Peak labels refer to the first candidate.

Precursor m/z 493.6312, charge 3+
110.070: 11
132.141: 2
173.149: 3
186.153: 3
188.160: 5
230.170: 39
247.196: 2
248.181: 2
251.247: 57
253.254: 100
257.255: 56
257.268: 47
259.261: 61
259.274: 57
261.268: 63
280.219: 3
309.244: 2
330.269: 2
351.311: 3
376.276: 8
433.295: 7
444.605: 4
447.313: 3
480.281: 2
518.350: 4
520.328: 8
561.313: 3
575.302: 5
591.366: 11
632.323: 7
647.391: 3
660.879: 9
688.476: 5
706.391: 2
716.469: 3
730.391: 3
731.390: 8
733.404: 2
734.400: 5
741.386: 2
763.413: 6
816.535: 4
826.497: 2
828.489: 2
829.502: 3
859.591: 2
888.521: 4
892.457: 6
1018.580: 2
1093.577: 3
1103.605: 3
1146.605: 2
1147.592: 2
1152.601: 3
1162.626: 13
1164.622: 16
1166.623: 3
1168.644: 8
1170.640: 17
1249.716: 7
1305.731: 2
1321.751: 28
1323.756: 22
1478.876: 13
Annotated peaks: 230.170 cleaved tag; 376.276 y1; 433.295 y2; 480.281 b5++; 520.328 y3; 591.366 y4; 688.476 a2; 706.391 y5; 716.469 b2; 763.413 y6; 888.521 b4; 892.457 y7; 1103.605 b7; 1478.876 p
Match: [TMT6plex]-K[TMT6plex]EGN[Deamidated]ASGK[TMT6plex]
Estimated probability: 0.90
Modifications: a TMT 6/10/11-plex tag on the N-terminus, a TMT 6/10/11-plex tag on K1, deamidation on N4 and a TMT 6/10/11-plex tag on K8 | Elemental formula: C55[13C]12H114N13[15N]3O20 | Share of listed intensity explained: 15% | Backbone bonds with an ion: 7 of 7 | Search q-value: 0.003 | Protein's organism: Mytilus galloprovincialis | Neutral mass: 1477.872 Da | Residues the ladder does not order: none

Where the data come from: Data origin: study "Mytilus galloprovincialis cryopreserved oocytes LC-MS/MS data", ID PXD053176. Sample organism: Mytilus galloprovincialis. The digest was prepared with trypsin. Instrument: LTQ Orbitrap Elite.